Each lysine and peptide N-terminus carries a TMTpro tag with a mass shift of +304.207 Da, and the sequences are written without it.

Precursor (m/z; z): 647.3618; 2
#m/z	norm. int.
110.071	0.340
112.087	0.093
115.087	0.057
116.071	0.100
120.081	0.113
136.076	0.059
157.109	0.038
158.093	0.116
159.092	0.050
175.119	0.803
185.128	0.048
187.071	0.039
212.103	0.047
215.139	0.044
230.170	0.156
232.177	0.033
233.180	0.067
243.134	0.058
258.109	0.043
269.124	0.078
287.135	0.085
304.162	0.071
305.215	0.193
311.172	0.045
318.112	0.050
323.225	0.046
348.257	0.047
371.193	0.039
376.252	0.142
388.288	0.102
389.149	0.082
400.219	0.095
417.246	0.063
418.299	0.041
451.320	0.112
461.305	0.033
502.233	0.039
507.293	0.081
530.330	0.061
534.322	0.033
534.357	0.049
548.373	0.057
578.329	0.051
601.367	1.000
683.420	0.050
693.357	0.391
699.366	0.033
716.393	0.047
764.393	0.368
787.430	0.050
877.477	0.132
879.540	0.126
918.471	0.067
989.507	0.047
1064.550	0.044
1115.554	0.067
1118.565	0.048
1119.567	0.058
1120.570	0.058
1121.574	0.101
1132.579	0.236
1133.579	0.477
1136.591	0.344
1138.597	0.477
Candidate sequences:
1. AMADALLER 99%
Modifications: only the fixed ones
Calculated mass: 1292.7083 Da
Error: +0.6 ppm
Cleavages seen: 8 of 8
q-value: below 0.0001
Residues the ladder does not order: none
Fragment ions: 112.087 R-NH3 immonium; 157.109 y1-H2O; 158.093 y1-NH3; 175.119 y1; 185.128 internal-AL; 187.071 internal-AD; 215.139 internal-LE-CO; 243.134 internal-LE; 258.109 internal-ADA; 287.135 y2-NH3; 304.162 y2; 305.215 cleaved tag; 318.112 internal-MAD; 348.257 a1; 371.193 internal-ADAL; 376.252 b1; 389.149 internal-MADA; 400.219 y3-NH3; 417.246 y3; 507.293 b2; 530.330 y4; 578.329 b3; 601.367 y5; 693.357 b4; 699.366 y6-NH3; 716.393 y6; 764.393 b5; 787.430 y7; 877.477 b6; 918.471 y8

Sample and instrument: Derived from Homo sapiens. Conditions of this sample: strain: LNCaP; material: nuclear lysate. Cleaved with trypsin. Acquisition details: instrument Orbitrap Exploris 480, fragmentation HCD.